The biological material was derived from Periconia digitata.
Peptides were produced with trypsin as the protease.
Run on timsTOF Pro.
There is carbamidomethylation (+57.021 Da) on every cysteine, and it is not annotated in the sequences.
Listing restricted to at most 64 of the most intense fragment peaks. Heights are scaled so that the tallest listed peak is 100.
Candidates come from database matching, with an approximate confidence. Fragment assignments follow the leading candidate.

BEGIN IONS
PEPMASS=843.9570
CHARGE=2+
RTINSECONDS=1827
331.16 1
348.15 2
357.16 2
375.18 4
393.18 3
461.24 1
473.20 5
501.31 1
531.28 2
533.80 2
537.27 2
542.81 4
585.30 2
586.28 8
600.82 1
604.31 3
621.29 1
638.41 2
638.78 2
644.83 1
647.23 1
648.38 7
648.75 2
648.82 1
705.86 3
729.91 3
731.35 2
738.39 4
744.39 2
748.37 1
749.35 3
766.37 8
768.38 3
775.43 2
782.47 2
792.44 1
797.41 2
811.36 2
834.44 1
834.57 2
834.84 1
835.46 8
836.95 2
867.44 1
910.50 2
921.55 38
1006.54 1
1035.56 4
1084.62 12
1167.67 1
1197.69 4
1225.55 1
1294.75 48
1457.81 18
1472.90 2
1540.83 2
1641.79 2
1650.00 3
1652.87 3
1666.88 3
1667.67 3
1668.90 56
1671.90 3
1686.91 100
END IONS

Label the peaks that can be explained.
921.55: y8
1084.62: y9 +Y
542.81: y9^2
1197.69: y10 +L
1294.75: y11 +P
1457.81: y12 +Y
393.18: b3 +QTY
766.37: b6 +PLY
1540.83: b13
533.80: y9-18^2
473.20: b4-17
585.30: b5-18
586.28: b5-17
748.37: b6-18
749.35: b6-17
648.82: b11-18^2
705.86: b12-17^2
835.46: p-17^2
1686.91: p
461.24: int(LYPS)
537.27: int(YPLY)

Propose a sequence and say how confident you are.
QTYPLYPSVQHLLK
Confidence in the match: 0.99

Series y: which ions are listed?
y8, y9, y10, y11 and y12.

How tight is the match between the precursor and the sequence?
Referenced to the computed m/z of 843.9643, the error is -8.7 ppm.

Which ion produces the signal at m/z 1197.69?
mz=1197.69; ion=y10; description=the last 10 residues (LYPSVQHLLK), charge 1+